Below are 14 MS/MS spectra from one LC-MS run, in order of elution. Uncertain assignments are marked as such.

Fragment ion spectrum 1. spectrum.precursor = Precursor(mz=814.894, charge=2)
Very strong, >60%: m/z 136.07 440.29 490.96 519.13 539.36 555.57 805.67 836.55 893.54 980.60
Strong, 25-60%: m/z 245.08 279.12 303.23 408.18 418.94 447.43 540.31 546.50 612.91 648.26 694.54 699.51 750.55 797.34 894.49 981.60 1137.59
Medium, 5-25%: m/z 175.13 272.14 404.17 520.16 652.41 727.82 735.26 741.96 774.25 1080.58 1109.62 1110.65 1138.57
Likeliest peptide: none found
Precursor neutral mass: 1627.773 Da

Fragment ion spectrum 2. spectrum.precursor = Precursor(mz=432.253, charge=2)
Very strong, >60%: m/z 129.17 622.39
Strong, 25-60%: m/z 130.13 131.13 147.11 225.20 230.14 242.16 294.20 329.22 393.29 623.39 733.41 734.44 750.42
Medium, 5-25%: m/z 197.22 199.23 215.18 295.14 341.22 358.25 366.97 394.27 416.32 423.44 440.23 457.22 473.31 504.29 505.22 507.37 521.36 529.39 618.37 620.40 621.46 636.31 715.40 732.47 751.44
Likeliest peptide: LQTQVFK
Posterior probability: 0.99
Alternative assignments: n/a
Monoisotopic mass: 862.4913 Da; Backbone bonds with an ion: 6 of 6; Protein's organism: Mus musculus; Precursor neutral mass: 862.491 Da
Fragment assignments: y1-H2O 129.17, y1 147.11, b2-NH3 225.20, b2 242.16, y2 294.20, y3 393.29, p-H2O(2+) 423.44, y4-NH3 504.29, y4 521.36, y5 622.39, y5 M+1 623.39, y6-H2O 732.47, y6 750.42

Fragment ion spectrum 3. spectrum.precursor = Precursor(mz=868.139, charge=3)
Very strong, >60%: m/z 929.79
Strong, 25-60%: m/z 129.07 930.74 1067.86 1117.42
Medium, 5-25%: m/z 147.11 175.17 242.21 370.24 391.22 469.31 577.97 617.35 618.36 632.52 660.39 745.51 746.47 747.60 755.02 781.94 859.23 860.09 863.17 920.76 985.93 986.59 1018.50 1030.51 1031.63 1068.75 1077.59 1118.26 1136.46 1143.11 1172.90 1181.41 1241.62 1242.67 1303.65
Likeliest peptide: LKQVYIPNYNKPNPNQISASSVK
Posterior probability: 0.90
Alternative assignments: n/a
Monoisotopic mass: 2601.3915 Da; Backbone bonds with an ion: 9 of 22; Protein's organism: Mus musculus; Precursor neutral mass: 2601.395 Da
Fragment assignments: y1-H2O 129.07, y1 147.11, b2 242.21, b3 370.24, b4 469.31, b10(2+) 617.35, b6 745.51, y17(2+) 929.79, y18(2+) 985.93, y10 1030.51, y19(2+) 1067.86, y20(2+) 1117.42, y21(2+) 1181.41, y12 1241.62, y12 M+1 1242.67

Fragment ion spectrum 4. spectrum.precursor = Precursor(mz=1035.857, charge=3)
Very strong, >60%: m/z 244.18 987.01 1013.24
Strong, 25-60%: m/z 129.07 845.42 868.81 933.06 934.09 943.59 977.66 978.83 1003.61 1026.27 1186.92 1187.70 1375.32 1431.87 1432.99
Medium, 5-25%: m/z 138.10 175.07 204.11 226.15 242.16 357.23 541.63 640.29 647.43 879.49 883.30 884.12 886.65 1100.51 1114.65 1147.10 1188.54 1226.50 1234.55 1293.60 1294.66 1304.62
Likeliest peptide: LKAADSDLQITNAQTKEEYTDDNALIPK
Posterior probability: 0.90
Alternative assignments: n/a
Monoisotopic mass: 3104.5514 Da; Backbone bonds with an ion: 10 of 27; Protein's organism: Mus musculus; Precursor neutral mass: 3104.549 Da
Fragment assignments: y1-H2O 129.07, y2-H2O 226.15, b2 242.16, y2 244.18, y3 357.23, y5 541.63, y11(2+) 640.29, b24(3+) 879.49, y15(2+) 883.30, y18(2+) 1026.27, b22(2+) 1226.50, y23(2+) 1304.62, b25(2+) 1375.32, b26(2+) 1431.87

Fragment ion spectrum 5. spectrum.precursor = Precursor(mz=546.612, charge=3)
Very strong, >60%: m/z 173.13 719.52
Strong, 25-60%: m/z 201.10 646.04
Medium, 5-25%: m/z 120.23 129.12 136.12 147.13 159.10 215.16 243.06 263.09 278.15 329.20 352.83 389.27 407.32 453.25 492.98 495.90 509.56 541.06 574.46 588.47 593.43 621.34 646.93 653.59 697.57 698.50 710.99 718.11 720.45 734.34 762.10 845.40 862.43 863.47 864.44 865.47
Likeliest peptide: SLFDANKQLVDEMK
Posterior probability: 0.99
Alternative assignments: n/a
Monoisotopic mass: 1636.8131 Da; Backbone bonds with an ion: 10 of 13; Protein's organism: Mus musculus; Precursor neutral mass: 1636.814 Da
Fragment assignments: y1-H2O 129.12, y1 147.13, a2 173.13, b2 201.10, y2 278.15, y3 407.32, y8(2+) 495.90, b9(2+) 509.56, y10(2+) 588.47, y5 621.34, y11(2+) 646.04, y12(2+) 719.52, y6 734.34, y7-NH3 845.40, y7 862.43, y7 M+1 863.47

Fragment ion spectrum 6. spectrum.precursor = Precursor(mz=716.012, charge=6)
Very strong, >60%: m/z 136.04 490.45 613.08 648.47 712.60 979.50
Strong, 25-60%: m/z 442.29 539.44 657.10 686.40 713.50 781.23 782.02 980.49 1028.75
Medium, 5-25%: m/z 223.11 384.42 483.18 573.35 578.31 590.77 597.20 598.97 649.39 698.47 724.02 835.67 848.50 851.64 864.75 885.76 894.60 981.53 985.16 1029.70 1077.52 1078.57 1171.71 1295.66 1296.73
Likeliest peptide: NGLHRPVSTDFAQYNSYGDISGGVRDYQTLPDGHMPAVR
Posterior probability: 0.90
Alternative assignments: n/a
Monoisotopic mass: 4290.0301 Da; Backbone bonds with an ion: 14 of 38; Protein's organism: Mus musculus; Precursor neutral mass: 4290.028 Da
Fragment assignments: imm Y 136.04, y7(2+) 384.42, y4 442.29, y9(2+) 490.45, b10(2+) 539.44, y5 573.35, b5 578.31, b11(2+) 613.08, b12(2+) 648.47, y19(3+) 686.40, b13(2+) 712.60, y20(3+) 724.02, y22(3+) 781.23, y23(3+) 835.67, y24(3+) 864.75, b16(2+) 894.60, y9 979.50, y9 M+1 980.49, y19(2+) 1028.75, b10 1077.52, b10 M+1 1078.57, b12 1295.66

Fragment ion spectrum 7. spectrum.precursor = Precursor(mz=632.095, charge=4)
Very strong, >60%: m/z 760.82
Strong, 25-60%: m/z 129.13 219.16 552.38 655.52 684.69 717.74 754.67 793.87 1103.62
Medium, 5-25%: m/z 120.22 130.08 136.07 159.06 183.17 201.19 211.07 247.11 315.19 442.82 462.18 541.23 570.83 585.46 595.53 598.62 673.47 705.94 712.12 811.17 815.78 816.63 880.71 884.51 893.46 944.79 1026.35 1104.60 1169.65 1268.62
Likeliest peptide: FVEVYKEAHLLALQIESHSRR
Posterior probability: 0.99
Alternative assignments: n/a
Monoisotopic mass: 2524.3550 Da; Backbone bonds with an ion: 11 of 20; Protein's organism: Mus musculus; Precursor neutral mass: 2524.351 Da
Fragment assignments: imm F 120.22, imm Y 136.07, a2 219.16, b2 247.11, y7(2+) 442.82, b9(2+) 552.38, y10(2+) 598.62, y11(2+) 655.52, y17(3+) 684.69, y12(2+) 712.12, y18(3+) 717.74, y19-H2O(3+) 754.67, y19(3+) 760.82, y20(3+) 793.87, y14(2+) 815.78, y15(2+) 880.71, y7 884.51, y16(2+) 944.79, y17(2+) 1026.35, b9 1103.62, b9 M+1 1104.60

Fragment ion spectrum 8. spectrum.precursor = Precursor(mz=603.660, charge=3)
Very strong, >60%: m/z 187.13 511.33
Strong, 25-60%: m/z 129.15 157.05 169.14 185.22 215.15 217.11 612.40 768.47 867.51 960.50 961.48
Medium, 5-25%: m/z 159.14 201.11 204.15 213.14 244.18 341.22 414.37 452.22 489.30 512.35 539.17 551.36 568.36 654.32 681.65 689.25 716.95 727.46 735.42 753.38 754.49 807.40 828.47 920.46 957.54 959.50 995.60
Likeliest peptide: TISPPSAVVETDTPPIGK
Posterior probability: 0.99
Alternative assignments: n/a
Monoisotopic mass: 1807.9567 Da; Backbone bonds with an ion: 12 of 17; Protein's organism: Mus musculus; Precursor neutral mass: 1807.958 Da
Fragment assignments: y1-H2O 129.15, y3(2+) 159.14, a2 187.13, y2 204.15, b2 215.15, y4 414.37, y5 511.33, y5 M+1 512.35, y6 612.40, b7 654.32, y7 727.46, b8-H2O 735.42, b8 753.38, y15(2+) 754.49, y8 828.47, y9 957.54

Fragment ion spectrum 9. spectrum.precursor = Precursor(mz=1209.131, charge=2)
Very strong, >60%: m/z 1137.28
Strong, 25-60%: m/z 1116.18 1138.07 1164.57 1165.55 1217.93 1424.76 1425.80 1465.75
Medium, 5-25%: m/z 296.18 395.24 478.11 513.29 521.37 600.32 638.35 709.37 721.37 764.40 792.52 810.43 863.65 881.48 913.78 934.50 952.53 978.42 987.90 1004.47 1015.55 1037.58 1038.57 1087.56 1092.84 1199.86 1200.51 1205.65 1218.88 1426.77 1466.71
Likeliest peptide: AATPVVVTAAAPAMEPGPSVSPGPSR
Posterior probability: 0.90
Alternative assignments: n/a
Monoisotopic mass: 2416.2420 Da; Backbone bonds with an ion: 8 of 25; Protein's organism: Mus musculus; Precursor neutral mass: 2416.247 Da
Fragment assignments: y5 513.29, b6-H2O 521.37, y6 600.32, b7 638.35, b8-H2O 721.37, b9-H2O 792.52, b9 810.43, b10-H2O 863.65, b10 881.48, b11-H2O 934.50, b11 952.53, y11 1037.58, y11 M+1 1038.57, y23(2+) 1087.56, y25-H2O(2+) 1164.57, y15 1465.75, y15 M+1 1466.71

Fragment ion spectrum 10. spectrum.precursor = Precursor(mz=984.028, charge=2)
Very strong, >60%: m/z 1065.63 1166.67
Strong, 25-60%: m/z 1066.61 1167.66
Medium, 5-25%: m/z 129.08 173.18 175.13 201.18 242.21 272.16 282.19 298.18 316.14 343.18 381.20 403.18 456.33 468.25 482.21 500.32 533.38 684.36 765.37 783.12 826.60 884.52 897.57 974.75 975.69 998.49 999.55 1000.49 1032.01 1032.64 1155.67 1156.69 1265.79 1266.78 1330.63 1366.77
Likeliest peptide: DSISPTTVTPPSQSLLAPR
Posterior probability: 0.99
Alternative assignments: n/a
Monoisotopic mass: 1966.0371 Da; Backbone bonds with an ion: 11 of 18; Protein's organism: Mus musculus; Precursor neutral mass: 1966.041 Da
Fragment assignments: y2 272.16, b3-H2O 298.18, b3 316.14, y3 343.18, b4 403.18, y4 456.33, b5-H2O 482.21, b5 500.32, y10(2+) 533.38, b7-H2O 684.36, y15(2+) 783.12, y16(2+) 826.60, b9-H2O 884.52, p-H2O(2+) 974.75, b10 999.55, b10 M+1 1000.49, y10 1065.63, y10 M+1 1066.61, a12 1155.67, y11 1166.67, y11 M+1 1167.66, y12 1265.79, y12 M+1 1266.78, y13 1366.77

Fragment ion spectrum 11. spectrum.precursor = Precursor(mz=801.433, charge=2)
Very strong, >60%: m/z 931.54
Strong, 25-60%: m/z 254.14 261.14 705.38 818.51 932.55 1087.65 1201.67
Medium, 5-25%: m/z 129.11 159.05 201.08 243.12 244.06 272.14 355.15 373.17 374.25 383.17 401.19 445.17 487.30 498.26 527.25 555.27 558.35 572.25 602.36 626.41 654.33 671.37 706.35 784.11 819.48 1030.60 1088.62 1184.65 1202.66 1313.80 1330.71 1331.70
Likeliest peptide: ASLENGVLLCDLINK
Posterior probability: 0.99
Alternative assignments: n/a
Monoisotopic mass: 1600.8494 Da; Backbone bonds with an ion: 12 of 14; Protein's organism: Mus musculus; Precursor neutral mass: 1600.851 Da
Fragment assignments: y1-H2O 129.11, b2 159.05, y2-H2O 243.12, b3-H2O 254.14, y2 261.14, b3 272.14, a4 373.17, y3 374.25, b4-H2O 383.17, b4 401.19, y4 487.30, b5-NH3 498.26, b6-NH3 555.27, b6 572.25, y5 602.36, b7-NH3 654.33, b7 671.37, y6 705.38, y6 M+1 706.35, y7 818.51, y7 M+1 819.48, y8 931.54, y8 M+1 932.55, y9 1030.60, y10 1087.65, y10 M+1 1088.62, y11-NH3 1184.65, y11 1201.67, y11 M+1 1202.66, y12 1330.71, y12 M+1 1331.70

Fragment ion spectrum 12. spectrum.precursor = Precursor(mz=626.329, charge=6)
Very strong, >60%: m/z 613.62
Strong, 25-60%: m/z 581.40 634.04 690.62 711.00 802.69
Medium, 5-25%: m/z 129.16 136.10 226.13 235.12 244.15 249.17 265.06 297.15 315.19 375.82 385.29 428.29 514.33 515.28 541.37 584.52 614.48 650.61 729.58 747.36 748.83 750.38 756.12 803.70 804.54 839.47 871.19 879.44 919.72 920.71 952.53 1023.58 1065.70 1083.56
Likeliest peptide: DKAILDIERPDLMIYEPHFTYSLLEHVELPR
Posterior probability: 0.99
Alternative assignments: n/a
Monoisotopic mass: 3751.9284 Da; Backbone bonds with an ion: 16 of 30; Protein's organism: Mus musculus; Precursor neutral mass: 3751.930 Da
Fragment assignments: imm Y 136.10, b2-H2O 226.13, b2 244.15, b3-H2O 297.15, b3 315.19, y6(2+) 375.82, y3 385.29, b4 428.29, y4 514.33, y4 M+1 515.28, b5 541.37, y5 or y15(3+) 613.62, b11(2+) 634.04, b12(2+) 690.62, y17(3+) 711.00, y6 750.38, b13(2+) 756.12, y13(2+) 802.69, y14(2+) 871.19, y7 879.44, y15(2+) 919.72, y23(3+) 952.53, y17(2+) 1065.70

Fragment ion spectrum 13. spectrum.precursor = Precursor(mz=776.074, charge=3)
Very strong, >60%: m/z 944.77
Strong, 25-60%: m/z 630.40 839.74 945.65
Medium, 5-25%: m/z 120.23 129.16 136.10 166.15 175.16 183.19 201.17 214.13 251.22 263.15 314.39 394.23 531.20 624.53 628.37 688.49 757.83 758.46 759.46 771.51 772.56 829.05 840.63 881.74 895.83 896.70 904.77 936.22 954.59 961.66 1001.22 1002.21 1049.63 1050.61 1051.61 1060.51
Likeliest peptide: GNGPLPLGGSGLMEEMSALLARR
Posterior probability: 0.90
Alternative assignments: n/a
Monoisotopic mass: 2325.1933 Da; Backbone bonds with an ion: 8 of 22; Protein's organism: Mus musculus; Precursor neutral mass: 2325.200 Da
Fragment assignments: y2(2+) 166.15, y1 175.16, a3 201.17, y5 628.37, b8-H2O 688.49, y16(2+) 839.74, y17(2+) 895.83, y18(2+) 944.77, y19(2+) 1001.22, y20(2+) 1049.63

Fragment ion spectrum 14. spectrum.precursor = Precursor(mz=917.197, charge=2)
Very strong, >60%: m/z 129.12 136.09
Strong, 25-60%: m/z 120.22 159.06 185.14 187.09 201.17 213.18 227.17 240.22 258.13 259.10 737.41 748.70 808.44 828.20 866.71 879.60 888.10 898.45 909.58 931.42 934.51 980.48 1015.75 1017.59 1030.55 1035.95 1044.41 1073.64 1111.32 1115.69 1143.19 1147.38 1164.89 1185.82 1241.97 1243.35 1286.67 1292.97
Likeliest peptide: no confident match
Precursor neutral mass: 1832.379 Da

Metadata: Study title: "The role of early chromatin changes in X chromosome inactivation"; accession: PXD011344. Sample origin: Mus musculus. The sample: strain: TX1072 female embryonic stem cell line or derived clone; material: embryonic stem cell nuclear extract; extract: anti-FLAG immunoprecipitation, on-bead digest. The proteins were cleaved with trypsin. Instrument and fragmentation method: Orbitrap Fusion, HCD. Fragment masses are of low resolution, good to about 0.5 m/z.